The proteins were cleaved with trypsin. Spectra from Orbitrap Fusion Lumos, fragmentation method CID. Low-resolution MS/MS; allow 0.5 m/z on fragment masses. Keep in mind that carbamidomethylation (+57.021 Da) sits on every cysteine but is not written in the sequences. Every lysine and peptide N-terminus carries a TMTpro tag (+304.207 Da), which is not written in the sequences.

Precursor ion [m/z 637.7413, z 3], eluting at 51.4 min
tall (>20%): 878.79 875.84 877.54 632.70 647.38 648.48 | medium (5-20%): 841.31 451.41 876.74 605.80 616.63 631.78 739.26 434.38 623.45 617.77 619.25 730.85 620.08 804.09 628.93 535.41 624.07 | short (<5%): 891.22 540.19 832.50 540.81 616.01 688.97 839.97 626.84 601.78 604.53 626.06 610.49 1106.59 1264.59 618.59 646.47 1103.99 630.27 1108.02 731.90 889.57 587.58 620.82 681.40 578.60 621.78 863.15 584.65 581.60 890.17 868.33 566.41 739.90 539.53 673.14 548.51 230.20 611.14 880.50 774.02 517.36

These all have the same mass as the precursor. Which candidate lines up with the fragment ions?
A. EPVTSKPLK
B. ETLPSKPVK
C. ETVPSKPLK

B fits best.

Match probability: 99%
Marked peaks:
- 451.41: y(1)
- 647.38: y(3)
- 632.70: y(6)^2
- 688.97: y(7)^2
- 739.26: y(8)^2
- 434.38: b(1)
- 535.41: b(2)
- 832.50: b(5)
- 681.40: b(7)^2
- 517.36: b(2)-H2O
- 631.78: prec-H2O^3